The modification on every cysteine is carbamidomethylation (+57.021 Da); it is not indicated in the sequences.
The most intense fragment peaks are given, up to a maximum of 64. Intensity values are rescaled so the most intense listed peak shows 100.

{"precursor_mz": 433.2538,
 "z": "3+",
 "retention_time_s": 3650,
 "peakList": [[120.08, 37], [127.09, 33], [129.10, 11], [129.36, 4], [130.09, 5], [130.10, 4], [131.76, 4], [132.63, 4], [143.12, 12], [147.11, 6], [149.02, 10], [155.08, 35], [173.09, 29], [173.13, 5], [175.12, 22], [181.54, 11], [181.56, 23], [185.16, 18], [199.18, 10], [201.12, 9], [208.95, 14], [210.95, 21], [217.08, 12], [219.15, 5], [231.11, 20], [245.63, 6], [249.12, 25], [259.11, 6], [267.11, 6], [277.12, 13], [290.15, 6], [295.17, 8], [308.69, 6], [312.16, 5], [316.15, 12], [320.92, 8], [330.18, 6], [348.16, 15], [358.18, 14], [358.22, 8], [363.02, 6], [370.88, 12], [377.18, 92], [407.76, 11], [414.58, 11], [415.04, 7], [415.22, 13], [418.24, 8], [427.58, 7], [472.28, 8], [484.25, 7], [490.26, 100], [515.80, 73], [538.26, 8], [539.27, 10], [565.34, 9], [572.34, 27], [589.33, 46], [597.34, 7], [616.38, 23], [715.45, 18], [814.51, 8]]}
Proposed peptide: GPISEVVVVKDR
Match probability: 99%
Monoisotopic mass: 1296.7402 Da | Precursor error: -0.4 ppm | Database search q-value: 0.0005 | Source protein: RNA-binding protein 3 (Rbm3, O89086) | Protein positions: 30-41 | Observed mass: 1296.740 Da | Specificity: one end was not made by the enzyme | Stretches of unproven order: G1-P2
Fragment ions:
y1 175.12
y2 290.15
y3 418.24
y5 616.38
y5++ 308.69
y6 715.45
y6++ 358.22
y7 814.51
y7++ 407.76
y8++ 472.28
y9++ 515.80
y10++ 572.34
b2 155.08
a2 127.09
prec-NH3+++ 427.58
internal SEV 316.15
internal SEVV 415.22

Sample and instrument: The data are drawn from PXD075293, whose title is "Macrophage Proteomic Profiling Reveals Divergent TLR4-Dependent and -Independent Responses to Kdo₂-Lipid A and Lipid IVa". Species sampled: Mus musculus. Immortalized mouse bone-marrow-derived macrophages were stimulated with hexa-acylated Kdo2-lipid A or tetra-acylated lipid IVa extracellularly, by transfection, or by Pam3CSK4 priming followed by transfection (non-canonical inflammasome stimulation), and profiled by label-free proteomics. These runs are a pilot comparing acyloxyacyl hydrolase (AOAH) knockout and wild-type macrophages under double stimulation with Kdo2-lipid A. Experimental condition: strain: immortalized bone-marrow-derived macrophages (iBMDM); material: cells; genotype: AOAH knockout; treatment: Pam3CSK4 priming then transfected Kdo2-lipid A (double stimulation); time: 6 h priming then 24 h transfection. The protease used was trypsin. Fragment spectra were generated by HCD and measured on LTQ Orbitrap Elite.